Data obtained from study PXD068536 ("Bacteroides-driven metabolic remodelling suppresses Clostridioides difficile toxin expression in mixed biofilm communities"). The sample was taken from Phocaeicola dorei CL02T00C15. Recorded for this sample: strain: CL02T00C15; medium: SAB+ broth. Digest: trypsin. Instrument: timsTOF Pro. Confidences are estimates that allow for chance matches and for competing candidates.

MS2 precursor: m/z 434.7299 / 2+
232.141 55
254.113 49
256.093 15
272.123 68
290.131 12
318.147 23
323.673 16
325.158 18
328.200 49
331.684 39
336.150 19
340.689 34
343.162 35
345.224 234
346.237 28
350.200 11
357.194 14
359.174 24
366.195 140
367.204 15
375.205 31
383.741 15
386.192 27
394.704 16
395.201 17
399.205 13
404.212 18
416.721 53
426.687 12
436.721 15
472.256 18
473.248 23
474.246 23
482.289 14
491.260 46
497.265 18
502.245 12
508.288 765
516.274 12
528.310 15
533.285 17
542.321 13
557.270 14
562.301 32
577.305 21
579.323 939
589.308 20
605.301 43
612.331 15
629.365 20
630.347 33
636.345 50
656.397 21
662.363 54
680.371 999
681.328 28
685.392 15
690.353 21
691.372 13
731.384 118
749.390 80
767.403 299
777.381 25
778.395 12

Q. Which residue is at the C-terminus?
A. Arginine (R).

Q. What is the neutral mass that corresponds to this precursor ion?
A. 867.445 Da, obtained as 2 × (m/z − 1.00728).

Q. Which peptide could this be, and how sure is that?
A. TSTAYLGR (very high, 99%)

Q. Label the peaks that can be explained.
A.
- 232.141: y2
- 272.123: b3-H2O
- 290.131: b3
- 328.200: y3-NH3
- 331.684: y6-H2O 2+
- 340.689: y6 2+
- 343.162: b4-H2O
- 345.224: y3
- 491.260: y4-NH3
- 508.288: y4
- 562.301: y5-NH3
- 579.323: y5
- 662.363: y6-H2O
- 680.371: y6
- 749.390: y7-H2O
- 767.403: y7